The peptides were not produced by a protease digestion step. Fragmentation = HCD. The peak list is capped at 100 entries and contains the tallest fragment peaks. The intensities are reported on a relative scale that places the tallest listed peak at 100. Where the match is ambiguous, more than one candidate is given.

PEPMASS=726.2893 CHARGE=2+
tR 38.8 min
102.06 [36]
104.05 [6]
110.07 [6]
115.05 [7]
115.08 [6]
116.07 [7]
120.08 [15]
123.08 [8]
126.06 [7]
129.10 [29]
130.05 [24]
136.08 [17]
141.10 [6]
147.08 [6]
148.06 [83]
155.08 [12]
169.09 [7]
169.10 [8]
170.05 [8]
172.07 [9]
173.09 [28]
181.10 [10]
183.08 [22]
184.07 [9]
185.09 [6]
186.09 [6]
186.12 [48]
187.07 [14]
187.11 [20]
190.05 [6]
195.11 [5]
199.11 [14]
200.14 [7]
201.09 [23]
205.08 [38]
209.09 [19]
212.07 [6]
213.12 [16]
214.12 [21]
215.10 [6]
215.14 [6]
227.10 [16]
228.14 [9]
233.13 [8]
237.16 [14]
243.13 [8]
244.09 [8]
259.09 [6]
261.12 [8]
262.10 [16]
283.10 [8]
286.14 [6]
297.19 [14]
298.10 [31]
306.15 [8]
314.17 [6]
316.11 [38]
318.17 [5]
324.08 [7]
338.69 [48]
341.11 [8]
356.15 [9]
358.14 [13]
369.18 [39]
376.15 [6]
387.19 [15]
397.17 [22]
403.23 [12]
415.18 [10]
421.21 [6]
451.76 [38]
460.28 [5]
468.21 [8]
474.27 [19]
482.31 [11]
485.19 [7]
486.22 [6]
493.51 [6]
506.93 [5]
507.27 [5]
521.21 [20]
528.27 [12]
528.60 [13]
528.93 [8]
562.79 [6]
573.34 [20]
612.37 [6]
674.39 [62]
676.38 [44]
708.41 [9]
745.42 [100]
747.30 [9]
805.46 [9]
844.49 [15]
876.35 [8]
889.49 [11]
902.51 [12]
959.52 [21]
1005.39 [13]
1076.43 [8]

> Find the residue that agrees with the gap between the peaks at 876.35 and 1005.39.
gap=129.04; residue=glutamate (E); residue mass=129.04

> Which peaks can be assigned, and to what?
148.06 (y1); 205.08 (y2); 262.10 (y3); 376.15 (y4); 261.12 (b2); 521.21 (b4); 747.30 (b6); 876.35 (b7); 1005.39 (b8); 1076.43 (b9); 130.05 (y1-H2O); 187.07 (y2-H2O); 244.09 (y3-H2O); 233.13 (a2); 102.06 (imm E); 104.05 (imm M); 136.08 (imm Y)

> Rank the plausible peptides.
1. YPMEPEEEANGGE | high